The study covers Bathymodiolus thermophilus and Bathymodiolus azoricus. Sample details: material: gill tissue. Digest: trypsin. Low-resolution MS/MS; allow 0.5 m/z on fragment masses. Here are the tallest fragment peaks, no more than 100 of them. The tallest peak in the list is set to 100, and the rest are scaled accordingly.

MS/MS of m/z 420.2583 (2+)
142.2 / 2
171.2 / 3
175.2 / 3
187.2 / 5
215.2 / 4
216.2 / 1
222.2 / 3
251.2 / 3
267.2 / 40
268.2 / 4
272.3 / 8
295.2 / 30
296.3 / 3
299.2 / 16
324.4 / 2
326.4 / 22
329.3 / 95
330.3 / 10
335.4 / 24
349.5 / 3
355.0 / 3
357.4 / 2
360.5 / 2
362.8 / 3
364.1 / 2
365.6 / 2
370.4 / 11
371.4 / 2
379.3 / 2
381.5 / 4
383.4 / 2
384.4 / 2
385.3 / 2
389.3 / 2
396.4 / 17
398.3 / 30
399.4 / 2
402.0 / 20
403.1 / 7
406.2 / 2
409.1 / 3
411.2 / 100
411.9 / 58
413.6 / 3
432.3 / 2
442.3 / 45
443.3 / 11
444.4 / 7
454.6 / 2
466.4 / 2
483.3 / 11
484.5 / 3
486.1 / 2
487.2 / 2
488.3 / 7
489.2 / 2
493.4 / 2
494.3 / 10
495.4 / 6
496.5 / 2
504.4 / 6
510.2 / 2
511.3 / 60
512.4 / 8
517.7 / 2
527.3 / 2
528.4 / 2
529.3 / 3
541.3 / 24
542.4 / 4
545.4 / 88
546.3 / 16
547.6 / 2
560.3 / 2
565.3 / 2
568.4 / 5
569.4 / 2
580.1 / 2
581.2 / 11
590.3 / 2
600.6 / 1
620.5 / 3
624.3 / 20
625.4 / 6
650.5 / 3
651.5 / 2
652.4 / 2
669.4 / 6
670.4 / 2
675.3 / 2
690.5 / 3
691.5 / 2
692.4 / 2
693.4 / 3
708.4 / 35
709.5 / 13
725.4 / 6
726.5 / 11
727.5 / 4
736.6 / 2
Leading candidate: LGQVLGPR
Probability: 0.99
Chemical formula: C37H66N12O10; Bonds covered: 7 of 7; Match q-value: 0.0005; Precursor neutral mass: 838.502 Da; Order not shown by the fragments: none
Ions assigned:
mz,ion
171.2,b2+
175.2,y1+
272.3,y2+
299.2,b3+
329.3,y3+
335.4,y6++
398.3,b4+
399.4,b4+ M+1
411.2,precursor-H2O++
442.3,y4+
443.3,y4+ M+1
494.3,b5-NH3+
511.3,b5+
512.4,b5+ M+1
541.3,y5+
542.4,y5+ M+1
568.4,b6+
569.4,b6+ M+1
669.4,y6+
670.4,y6+ M+1
726.5,y7+
727.5,y7+ M+1